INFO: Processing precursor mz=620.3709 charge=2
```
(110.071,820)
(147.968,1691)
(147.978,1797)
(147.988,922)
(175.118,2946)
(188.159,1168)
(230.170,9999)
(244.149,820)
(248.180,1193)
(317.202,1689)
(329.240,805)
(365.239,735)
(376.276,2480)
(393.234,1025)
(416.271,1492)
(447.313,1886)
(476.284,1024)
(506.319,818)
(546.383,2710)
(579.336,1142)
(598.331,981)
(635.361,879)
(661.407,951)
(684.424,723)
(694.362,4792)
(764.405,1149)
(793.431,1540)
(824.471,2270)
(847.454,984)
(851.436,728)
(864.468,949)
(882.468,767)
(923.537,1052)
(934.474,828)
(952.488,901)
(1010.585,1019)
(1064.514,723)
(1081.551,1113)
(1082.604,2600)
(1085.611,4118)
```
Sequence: (+229.16)-SVYDVAK(+229.16) (99%)
Elemental formula: C51[13C]8H96N10[15N]2O16
Monoisotopic mass: 1238.7276 Da
Intensity explained: 50%
Protein: Metastasis associated 1 (MTA1, A0A8P0PH35)
Protein positions: 261-267
Protein's organism: Canis lupus
Measured neutral mass: 1238.727 Da
Order not fixed by the main ion series: none
Marked peaks: y1 376.276 | y2 447.313 | y3 546.383 | y4 661.407 | y5 824.471 | y6 923.537 | b1 317.202 | b2 416.271 | b3 579.336 | b4 694.362 | b5 793.431 | b6 864.468 | cleaved tag 230.170

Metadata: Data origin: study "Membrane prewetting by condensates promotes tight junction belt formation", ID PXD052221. Taxonomy: Canis lupus familiaris. Conditions of this sample: strain: MDCK-II. Cleaved with trypsin. Acquired on Orbitrap Fusion Lumos.